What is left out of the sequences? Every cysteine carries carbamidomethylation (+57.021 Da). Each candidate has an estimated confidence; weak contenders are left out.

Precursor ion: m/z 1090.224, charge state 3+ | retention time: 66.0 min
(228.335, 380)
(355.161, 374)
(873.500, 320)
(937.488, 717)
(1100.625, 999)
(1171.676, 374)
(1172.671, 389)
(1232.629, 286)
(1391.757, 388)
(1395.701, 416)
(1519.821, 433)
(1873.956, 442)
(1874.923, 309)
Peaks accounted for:
873.500 y9
1100.625 y12 +GGI
1171.676 y13 +A
1391.757 y15 +GY
1519.821 y17 +GA
1873.956 y21
937.488 y21++
1232.629 b12
1395.701 b13 +Y
355.161 int. PAGE
1172.671 y13 isotope
Match: GKDFQSLNTAGLYPAGEGAGYAGGILSAAVDGIK
Assignment confidence: low
Precursor neutral mass: 3267.650 Da

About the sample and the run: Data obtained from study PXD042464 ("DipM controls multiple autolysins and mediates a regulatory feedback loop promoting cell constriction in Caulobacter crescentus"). Sample: Caulobacter vibrioides. Conditions of this sample: strain: NA1000 derivative; material: cells; extract: anti-FLAG co-immunoprecipitation after formaldehyde crosslinking. The protease used was trypsin. MS instrument: Q Exactive Plus | fragmentation: HCD.